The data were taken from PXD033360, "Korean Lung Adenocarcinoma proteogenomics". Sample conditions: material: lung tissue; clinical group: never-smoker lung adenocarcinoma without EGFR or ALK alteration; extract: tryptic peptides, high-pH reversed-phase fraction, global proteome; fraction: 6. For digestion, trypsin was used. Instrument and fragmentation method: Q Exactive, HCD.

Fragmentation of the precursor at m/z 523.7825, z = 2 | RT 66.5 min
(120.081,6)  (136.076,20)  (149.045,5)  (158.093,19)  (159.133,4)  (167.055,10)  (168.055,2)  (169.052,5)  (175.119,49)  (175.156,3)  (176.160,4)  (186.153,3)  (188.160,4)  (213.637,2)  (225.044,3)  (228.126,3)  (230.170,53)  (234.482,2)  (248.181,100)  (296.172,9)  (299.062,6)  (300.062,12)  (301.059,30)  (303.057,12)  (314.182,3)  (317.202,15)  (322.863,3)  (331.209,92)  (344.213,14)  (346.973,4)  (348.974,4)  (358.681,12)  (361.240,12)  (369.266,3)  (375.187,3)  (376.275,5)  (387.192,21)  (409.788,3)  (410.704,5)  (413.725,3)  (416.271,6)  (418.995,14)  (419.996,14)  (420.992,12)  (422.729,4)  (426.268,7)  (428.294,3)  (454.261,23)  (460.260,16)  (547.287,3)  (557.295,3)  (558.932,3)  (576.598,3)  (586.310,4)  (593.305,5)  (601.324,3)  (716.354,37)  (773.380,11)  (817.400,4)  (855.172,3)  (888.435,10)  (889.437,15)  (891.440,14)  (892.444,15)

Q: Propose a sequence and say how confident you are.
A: [+229.1629]-SHFDGVR
Probability correct: 95%

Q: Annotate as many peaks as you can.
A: 120.08 (imm(F)), 158.09 (y1-NH3), 175.12 (y1), 230.17 (tag ion), 314.18 (y3-NH3), 317.20 (b1), 331.21 (y3), 358.68 (b4 2+), 387.19 (b5 2+), 426.27 (a2), 454.26 (b2), 593.31 (y5), 601.32 (b3), 716.35 (b4), 773.38 (b5)